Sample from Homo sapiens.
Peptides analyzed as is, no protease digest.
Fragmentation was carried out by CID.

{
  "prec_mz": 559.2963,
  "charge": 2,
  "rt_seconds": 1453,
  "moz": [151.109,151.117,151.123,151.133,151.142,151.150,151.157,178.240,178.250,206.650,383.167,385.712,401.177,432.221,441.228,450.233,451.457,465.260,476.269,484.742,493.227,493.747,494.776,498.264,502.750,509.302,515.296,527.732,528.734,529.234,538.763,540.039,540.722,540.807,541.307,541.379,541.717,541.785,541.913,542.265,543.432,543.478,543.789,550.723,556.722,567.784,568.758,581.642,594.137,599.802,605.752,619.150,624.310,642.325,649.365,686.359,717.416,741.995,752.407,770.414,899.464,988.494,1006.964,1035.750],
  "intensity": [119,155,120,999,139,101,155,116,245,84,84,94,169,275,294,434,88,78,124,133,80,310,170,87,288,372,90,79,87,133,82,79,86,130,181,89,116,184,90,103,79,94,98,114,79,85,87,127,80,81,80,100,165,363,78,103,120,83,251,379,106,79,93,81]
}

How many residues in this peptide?
9 amino acid residues.

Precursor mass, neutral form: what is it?
1116.578 Da, calculated as (m/z − 1.00728) × 2.

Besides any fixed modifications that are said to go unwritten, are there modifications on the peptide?
No, nothing to report.

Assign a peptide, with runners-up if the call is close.
ERDQLKESL, probability 99%

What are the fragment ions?
mz,ion
450.233,b7 2+
770.414,b6
642.325,b5
493.747,b8 2+
441.228,b7-H2O 2+
752.407,b6-H2O
494.776,y8 2+
401.177,b3
624.310,b5-H2O
484.742,b8-H2O 2+
529.234,b4
476.269,y4
717.416,y6
899.464,b7
385.712,b6 2+
383.167,b3-H2O

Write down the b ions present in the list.
b3, b4, b5, b6, b7 and b8.

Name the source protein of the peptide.
Centromere-associated protein E (CENPE, Q02224), residues 1904 to 1912.

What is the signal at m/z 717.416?
The peak at m/z 717.416 is the ion y6, which here means the last 6 residues (QLKESL), charge 1+.

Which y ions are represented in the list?
y4, y6 and y8.